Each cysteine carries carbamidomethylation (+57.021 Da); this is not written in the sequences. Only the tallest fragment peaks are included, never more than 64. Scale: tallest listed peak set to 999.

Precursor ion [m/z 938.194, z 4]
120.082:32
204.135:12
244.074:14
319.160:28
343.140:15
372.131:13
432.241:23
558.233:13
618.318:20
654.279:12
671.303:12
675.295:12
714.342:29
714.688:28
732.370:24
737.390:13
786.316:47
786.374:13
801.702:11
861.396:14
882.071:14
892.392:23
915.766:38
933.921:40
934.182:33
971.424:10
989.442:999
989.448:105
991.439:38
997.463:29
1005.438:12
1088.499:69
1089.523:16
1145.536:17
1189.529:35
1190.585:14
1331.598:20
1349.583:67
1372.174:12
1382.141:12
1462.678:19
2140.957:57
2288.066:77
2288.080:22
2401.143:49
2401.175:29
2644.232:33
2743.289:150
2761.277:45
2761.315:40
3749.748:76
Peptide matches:
#1 HTKPGILSM[+15.9949]ANAGPNTN[+0.9840]GSQFFICTVPCNWLDGK, 50%
#2 HTKPGILSM[+15.9949]ANAGPN[+0.9840]TNGSQFFICTVPCNWLDGK, 10%
#3 HTKPGILSM[+15.9949]AN[+0.9840]AGPNTNGSQFFICTVPCNWLDGK, 10%
#4 HTKPGILSM[+15.9949]ANAGPNTNGSQ[+0.9840]FFICTVPCNWLDGK, 5%
Precursor neutral mass: 3748.747 Da
What each peak is (first sequence): imm(F) = 120.082, y2 = 204.135, y3 = 319.160, PCN internal = 372.131, y4 = 432.241, y5 = 618.318, y11^2+ = 675.295, b21^3+ = 714.342, y6 = 732.370, y7 = 892.392, parent-NH3^4+ = 933.921, y8-H2O = 971.424, y8 = 989.448, b20^2+ = 997.463, y9 = 1088.499, b25^2+ = 1331.598, y11 = 1349.583, b26-H2O^2+ = 1372.174, y12 = 1462.678, b22 = 2288.080, b23 = 2401.175, b25-H2O = 2644.232, b26-H2O = 2743.289, b26 = 2761.315, parent = 3749.748

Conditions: Sample details: organism: Hordeum vulgare; material: seed embryo; extract: phosphopeptide enrichment (HAMMOC). Proteolytic enzyme: trypsin. Measurements were performed with TripleTOF 5600 as the instrument.